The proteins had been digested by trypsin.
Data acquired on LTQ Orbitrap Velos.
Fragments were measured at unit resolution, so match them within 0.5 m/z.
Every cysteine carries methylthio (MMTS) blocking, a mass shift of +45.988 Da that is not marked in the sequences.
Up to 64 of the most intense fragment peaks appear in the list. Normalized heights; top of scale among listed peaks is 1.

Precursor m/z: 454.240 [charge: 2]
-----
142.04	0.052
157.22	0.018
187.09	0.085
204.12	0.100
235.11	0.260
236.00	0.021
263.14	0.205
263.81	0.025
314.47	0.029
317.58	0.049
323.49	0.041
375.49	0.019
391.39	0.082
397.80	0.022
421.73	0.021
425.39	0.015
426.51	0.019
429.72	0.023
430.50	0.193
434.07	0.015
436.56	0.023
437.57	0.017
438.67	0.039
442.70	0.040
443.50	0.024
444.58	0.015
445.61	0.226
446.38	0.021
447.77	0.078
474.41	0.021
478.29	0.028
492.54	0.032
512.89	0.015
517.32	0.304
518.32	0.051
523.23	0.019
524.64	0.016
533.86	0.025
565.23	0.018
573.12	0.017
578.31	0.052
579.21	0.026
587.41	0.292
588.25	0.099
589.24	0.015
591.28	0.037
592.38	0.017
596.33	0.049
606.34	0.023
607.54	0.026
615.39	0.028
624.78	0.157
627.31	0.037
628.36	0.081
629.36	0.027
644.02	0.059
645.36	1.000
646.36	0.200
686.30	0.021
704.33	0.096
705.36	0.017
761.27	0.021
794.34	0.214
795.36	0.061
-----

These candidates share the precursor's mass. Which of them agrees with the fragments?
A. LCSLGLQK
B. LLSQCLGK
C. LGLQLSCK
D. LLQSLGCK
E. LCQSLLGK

Candidate E: LCQSLLGK. How many b and y ions match? 7 for A, 9 for B, 4 for C, 4 for D and 14 for E.

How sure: almost certain
Fragment matches: 645.36 y6, 517.32 y5, 235.11 a2, 794.34 y7, 263.14 b2, 646.36 y6 isotope, 204.12 y2, 704.33 b6, 187.09 y2-NH3, 628.36 y6-NH3, 795.36 y7 isotope, 518.32 y5 isotope, 627.31 y6-H2O, 591.28 b5, 478.29 b4, 629.36 y6-NH3 isotope, 397.80 y7²⁺, 686.30 b6-H2O, 761.27 b7, 705.36 b6 isotope, 592.38 b5 isotope